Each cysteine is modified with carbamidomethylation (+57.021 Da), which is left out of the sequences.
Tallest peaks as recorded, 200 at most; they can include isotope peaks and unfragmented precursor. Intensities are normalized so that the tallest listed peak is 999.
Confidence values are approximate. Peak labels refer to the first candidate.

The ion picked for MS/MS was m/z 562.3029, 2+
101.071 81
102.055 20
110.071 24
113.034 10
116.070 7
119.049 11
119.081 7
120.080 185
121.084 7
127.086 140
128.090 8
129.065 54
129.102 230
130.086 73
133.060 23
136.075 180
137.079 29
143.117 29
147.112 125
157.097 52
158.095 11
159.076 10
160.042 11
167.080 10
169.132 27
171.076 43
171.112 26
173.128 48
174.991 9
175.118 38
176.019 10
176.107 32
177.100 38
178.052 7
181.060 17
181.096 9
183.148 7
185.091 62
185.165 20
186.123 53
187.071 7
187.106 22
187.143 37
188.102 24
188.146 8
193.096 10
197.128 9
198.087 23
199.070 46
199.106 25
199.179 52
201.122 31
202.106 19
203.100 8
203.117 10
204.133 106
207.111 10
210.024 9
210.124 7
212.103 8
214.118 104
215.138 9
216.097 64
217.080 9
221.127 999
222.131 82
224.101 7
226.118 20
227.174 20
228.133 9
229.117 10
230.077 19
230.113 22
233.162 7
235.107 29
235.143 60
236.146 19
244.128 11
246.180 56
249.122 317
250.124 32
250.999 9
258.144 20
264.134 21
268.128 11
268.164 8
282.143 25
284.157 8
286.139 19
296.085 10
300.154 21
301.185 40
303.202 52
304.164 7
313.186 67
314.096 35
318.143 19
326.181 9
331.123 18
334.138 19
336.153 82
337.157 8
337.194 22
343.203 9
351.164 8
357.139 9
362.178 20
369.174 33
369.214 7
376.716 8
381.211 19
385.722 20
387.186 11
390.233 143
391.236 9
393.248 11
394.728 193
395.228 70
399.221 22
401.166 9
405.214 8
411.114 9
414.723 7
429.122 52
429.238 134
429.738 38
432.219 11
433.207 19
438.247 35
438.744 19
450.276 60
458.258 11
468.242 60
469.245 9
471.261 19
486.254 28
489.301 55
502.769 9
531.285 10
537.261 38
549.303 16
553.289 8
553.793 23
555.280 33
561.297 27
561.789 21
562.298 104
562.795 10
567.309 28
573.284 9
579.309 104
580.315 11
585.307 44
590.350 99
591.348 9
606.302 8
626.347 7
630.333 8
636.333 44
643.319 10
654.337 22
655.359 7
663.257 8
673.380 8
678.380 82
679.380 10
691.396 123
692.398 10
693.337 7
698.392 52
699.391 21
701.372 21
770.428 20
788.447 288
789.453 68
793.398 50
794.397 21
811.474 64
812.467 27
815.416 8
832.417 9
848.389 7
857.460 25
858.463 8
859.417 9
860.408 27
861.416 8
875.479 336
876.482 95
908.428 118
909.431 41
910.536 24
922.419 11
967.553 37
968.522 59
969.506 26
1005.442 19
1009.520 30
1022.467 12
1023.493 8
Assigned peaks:
mz,ion
147.112,y1
204.133,y2
303.202,y3
390.233,y4
489.301,y5
590.350,y6
691.396,y7
788.447,y8
394.728,y8^2
875.479,y9
438.247,y9^2
249.122,b2
336.153,b3
433.207,b4
129.102,y1-H2O
130.086,y1-NH3
186.123,y2-H2O
187.106,y2-NH3
673.380,y7-H2O
337.194,y7-H2O^2
385.722,y8-H2O^2
429.238,y9-H2O^2
502.769,y10-H2O^2
318.143,b3-H2O
221.127,a2
405.214,a4
553.793,parent-NH3^2
562.298,parent^2
157.097,internal VG
167.080,internal SP-H2O
171.112,internal PT-CO
173.128,internal TV-CO
181.096,internal PT-H2O
185.091,internal SP
199.106,internal PT
201.122,internal TV
203.100,internal TT
207.111,internal FS-CO
226.118,internal SVG-H2O
235.107,internal FS
244.128,internal SVG
268.128,internal SPT-H2O
282.143,internal PTT-H2O
286.139,internal SPT
300.154,internal PTT
387.186,internal SPTT
399.221,internal PTTV
486.254,internal PTTVS
120.080,immonium F
121.084,immonium F M+1
222.131,a2 M+1
250.124,b2 M+1
337.157,b3 M+1
391.236,y4 M+1
395.228,y8^2 M+1
429.738,y9-H2O^2 M+1
438.744,y9^2 M+1
562.795,parent^2 M+1
591.348,y6 M+1
692.398,y7 M+1
789.453,y8 M+1
876.482,y9 M+1
Peptide candidates:
1. TFSPTTVSVGK, 99%
Elemental formula: C50H82N12O17; Share of listed intensity explained: 58%; Bonds covered: 9 of 10; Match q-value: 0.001; Taxon: Dictyostelium discoideum; Residues whose order the peaks leave open: T1-F2

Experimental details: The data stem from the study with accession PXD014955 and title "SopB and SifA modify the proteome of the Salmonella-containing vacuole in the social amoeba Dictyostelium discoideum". The study covers Dictyostelium discoideum and Salmonella enterica subsp. enterica serovar Typhimurium str. 14028S. The study asks how the Salmonella Typhimurium effectors SopB and SifA remodel the Salmonella-containing vacuole in the amoeba Dictyostelium discoideum. Fractions enriched in the vacuoles were isolated from amoebae infected with wild-type, sopB or sifA bacteria and analysed by gel-fractionated shotgun proteomics. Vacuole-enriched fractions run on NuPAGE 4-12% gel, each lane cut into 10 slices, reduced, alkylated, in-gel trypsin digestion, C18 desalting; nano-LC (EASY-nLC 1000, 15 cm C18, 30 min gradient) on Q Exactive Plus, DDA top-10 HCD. enzyme=trypsin. Method used for fragmentation: HCD.